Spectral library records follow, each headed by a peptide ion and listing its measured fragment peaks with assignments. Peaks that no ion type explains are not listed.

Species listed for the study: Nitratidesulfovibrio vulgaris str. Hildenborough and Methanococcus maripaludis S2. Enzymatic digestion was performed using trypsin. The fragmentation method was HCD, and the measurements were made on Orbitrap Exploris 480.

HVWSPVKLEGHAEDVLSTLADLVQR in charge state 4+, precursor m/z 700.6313
110.072	180	imm H
175.120	157	y1
201.125	117	int(LS)
209.141	336	a2
237.136	526	b2
284.161	69	int(SPV)
286.150	65	y2-17
300.157	71	int(LEG)
303.179	137	y2
402.248	335	y3
423.215	99	b3
490.920	69	b13^3
510.253	94	b4
515.333	488	y4
529.266	955	b14^3
562.289	408	b15^3
599.981	139	b16^3
630.360	999	y5
671.355	83	b12^2
706.373	90	b6
735.883	90	b13^2
793.396	649	b14^2
814.484	503	y7
842.931	998	b15^2
899.473	492	b16^2
915.532	287	y8
933.984	298	b17-18^2
942.993	137	b17^2
984.515	246	b18-18^2
993.516	133	b18^2
1002.563	572	y9
1115.654	79	y10
Reliability: 99%

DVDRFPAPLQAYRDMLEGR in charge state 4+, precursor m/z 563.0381
120.081	127	imm F
136.076	46	imm Y
175.120	50	y1
183.150	123	int(PL-28)
187.109	177	a2
211.146	47	int(PL)
215.105	43	b2
217.134	112	int(FP-28)
232.141	114	y2
245.128	46	int(FP)
303.157	58	y5^2
317.154	40	b5^2
365.679	79	b6^2
374.173	37	int(MLE)
401.199	41	b7^2
449.727	33	b8^2
483.584	155	y12^3
486.230	69	b4
520.255	69	y8^2
555.775	213	y9^2
587.294	83	y5-18
605.306	106	y5
610.798	35	y10-18^2
611.294	82	y10-17^2
619.803	589	y10^2
633.301	370	b5
676.346	384	y11^2
679.016	221	y17^3
702.324	41	y6-18
716.358	51	y12-17^2
724.872	999	y12^2
760.387	61	y13^2
773.399	137	a7
801.393	459	b7
Reliability: 99%